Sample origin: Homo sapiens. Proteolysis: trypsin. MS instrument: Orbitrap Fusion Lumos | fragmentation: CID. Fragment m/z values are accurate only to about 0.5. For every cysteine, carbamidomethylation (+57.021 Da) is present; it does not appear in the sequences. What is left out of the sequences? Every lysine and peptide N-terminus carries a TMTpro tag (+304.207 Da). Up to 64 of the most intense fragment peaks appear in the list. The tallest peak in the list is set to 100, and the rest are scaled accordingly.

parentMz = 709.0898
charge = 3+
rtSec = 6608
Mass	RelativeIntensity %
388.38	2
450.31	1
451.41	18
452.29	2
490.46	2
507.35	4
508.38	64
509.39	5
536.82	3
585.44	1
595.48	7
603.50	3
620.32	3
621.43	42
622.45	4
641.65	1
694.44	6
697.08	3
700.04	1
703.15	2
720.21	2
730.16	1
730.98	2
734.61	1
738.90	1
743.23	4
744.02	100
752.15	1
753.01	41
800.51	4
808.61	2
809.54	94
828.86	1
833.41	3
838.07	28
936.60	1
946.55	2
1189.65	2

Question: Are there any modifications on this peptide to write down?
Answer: No reportable modification.

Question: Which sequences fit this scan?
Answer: LGQMVLSGVDTVLGK (high, 99%)

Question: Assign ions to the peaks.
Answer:
y_1	451.41
y_1+i	452.29
y_2-H2O	490.46
y_2	508.38
y_2+i	509.39
b_8-H2O²⁺	536.82
b_9²⁺	595.48
y_3	621.43
y_3+i	622.45
b_11-H2O²⁺	694.44
b_12-H2O²⁺	744.02
b_12²⁺	753.01
b_13-H2O²⁺	800.51
b_13²⁺	809.54
b_5	833.41
b_14²⁺	838.07
b_6	946.55
b_9	1189.65

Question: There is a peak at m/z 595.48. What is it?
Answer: The peak at m/z 595.48 is the ion b_9²⁺, which here means the first 9 residues (LGQMVLSGV), charge 2+.

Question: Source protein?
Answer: Perilipin-3 (PLIN3, O60664), residues 181 to 195.

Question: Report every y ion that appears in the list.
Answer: y1, y2 and y3.

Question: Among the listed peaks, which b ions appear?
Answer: b5, b6, b9, b12, b13 and b14.